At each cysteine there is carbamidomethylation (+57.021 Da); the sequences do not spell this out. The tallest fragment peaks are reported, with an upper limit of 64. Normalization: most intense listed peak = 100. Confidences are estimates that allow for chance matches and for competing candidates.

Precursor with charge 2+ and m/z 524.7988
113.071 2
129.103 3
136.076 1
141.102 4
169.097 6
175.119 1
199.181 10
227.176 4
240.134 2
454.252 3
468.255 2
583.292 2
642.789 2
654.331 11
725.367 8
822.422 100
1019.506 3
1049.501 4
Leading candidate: LLPAAEAHAR
Probability: 99%
PTMs: none
Theoretical neutral mass: 1047.5825 Da
Share of listed intensity explained: 92%
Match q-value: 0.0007
Source protein: Tripartite motif-containing protein 72 (TRIM72, Q6ZMU5)
Location: 119-128
Order taken from the database: A7-A9
Peak assignments:
113.071 2 unknown
129.103 3 unknown
136.076 1 unknown
141.102 4 int(PA-CO)
169.097 6 int(PA)
175.119 1 y1
199.181 10 a2
227.176 4 b2
240.134 2 int(PAA)
454.252 3 y4
468.255 2 y9++
583.292 2 y5
642.789 2 unknown
654.331 11 y6
725.367 8 y7
822.422 100 y8
1019.506 3 unknown
1049.501 4 unknown

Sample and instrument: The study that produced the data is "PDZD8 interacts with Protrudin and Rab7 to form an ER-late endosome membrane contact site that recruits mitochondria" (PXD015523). organism=Homo sapiens. The peptides come from proteins digested with trypsin. Instrument = Q Exactive Plus. Fragment m/z values are singly charged equivalents where a charge could be assigned, and as recorded otherwise.